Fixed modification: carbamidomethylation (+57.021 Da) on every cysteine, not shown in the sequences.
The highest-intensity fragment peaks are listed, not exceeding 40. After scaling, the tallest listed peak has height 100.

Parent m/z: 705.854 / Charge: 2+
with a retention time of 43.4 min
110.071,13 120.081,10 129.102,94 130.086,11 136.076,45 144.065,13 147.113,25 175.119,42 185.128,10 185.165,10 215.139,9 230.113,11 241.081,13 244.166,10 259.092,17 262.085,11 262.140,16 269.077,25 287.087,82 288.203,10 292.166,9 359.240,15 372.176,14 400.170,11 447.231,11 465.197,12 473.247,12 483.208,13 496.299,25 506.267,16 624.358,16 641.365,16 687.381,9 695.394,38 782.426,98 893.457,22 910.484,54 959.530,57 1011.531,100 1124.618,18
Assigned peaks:
- y1, 175.12
- y2, 288.20
- y3, 359.24
- y4, 496.30
- y5, 624.36
- y6, 695.39
- y7, 782.43
- y8, 910.48
- y9, 1011.53
- y9++, 506.27
- y10, 1124.62
- b2, 287.09
- b3, 400.17
- y8-NH3, 893.46
- y8-NH3++, 447.23
- b2-H2O, 269.08
- b4-H2O, 483.21
- a1, 144.07
- a2, 259.09
- a3, 372.18
- int. AL, 185.13
- int. IT, 215.14
- int. TQ, 230.11
- immonium H, 110.07
Match: (ac)-EDITQSAQHALR
Conf.: 99%
Not ruled out: -
Modified residues: acetylation on the N-terminus
Molecular formula: C58H95N19O22
Theoretical neutral mass: 1409.6899 Da
Intensity explained: 66%
Neutral mass: 1409.693 Da

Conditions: Organism of origin: Homo sapiens. The digestion used trypsin. Peptides were fragmented with HCD.